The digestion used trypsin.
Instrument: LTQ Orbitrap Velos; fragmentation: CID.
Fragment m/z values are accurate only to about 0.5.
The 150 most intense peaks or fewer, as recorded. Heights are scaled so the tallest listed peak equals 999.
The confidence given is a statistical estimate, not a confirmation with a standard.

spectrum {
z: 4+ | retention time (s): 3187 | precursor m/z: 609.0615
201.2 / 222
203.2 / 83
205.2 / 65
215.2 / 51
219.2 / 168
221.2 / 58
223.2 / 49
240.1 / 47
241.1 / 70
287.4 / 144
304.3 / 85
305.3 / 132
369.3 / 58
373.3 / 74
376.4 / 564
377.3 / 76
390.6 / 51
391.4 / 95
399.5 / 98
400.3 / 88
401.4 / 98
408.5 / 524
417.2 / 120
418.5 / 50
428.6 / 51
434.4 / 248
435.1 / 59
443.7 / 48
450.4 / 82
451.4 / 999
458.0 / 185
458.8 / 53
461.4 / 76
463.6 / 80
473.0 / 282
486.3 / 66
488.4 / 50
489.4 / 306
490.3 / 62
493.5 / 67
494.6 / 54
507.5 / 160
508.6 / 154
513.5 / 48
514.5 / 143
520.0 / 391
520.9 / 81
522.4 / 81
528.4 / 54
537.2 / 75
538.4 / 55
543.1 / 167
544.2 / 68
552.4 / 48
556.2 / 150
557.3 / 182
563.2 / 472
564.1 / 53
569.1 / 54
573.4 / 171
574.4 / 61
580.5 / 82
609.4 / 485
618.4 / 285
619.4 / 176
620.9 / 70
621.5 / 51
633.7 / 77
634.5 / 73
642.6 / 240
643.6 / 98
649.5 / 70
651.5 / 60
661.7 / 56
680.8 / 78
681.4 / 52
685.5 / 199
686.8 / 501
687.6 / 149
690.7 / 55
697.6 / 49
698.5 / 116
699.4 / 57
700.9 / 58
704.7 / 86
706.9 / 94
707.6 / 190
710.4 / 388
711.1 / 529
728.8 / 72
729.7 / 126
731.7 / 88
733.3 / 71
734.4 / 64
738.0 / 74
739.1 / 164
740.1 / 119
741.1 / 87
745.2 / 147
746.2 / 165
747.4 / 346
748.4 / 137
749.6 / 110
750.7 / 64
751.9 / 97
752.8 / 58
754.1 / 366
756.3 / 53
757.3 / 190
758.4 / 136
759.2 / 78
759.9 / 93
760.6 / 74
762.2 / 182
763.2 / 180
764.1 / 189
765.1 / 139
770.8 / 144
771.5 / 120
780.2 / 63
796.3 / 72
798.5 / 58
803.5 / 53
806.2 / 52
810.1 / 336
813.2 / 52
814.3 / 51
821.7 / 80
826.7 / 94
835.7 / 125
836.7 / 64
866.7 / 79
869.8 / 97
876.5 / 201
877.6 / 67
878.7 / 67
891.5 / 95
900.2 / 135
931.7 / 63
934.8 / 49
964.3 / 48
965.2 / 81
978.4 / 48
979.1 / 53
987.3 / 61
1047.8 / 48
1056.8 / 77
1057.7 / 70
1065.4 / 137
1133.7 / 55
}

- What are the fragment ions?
  y4 2+	287.4
b1	376.4
b1 M+1	377.3
y6 2+	408.5
y3	417.2
a2	461.4
b2	489.4
b2 M+1	490.3
y12 3+	520.0
y13 3+	563.2
y4	573.4
y4 M+1	574.4
b3	618.4
y16 3+	686.8
b4	747.4
b4 M+1	748.4
b16 3+	754.1
b11 2+	810.1
b5	876.5
b5 M+1	877.6
b7	1133.7

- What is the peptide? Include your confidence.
  1. [+304.2054]-ALEEEQEAREELERQNR, probability 0.99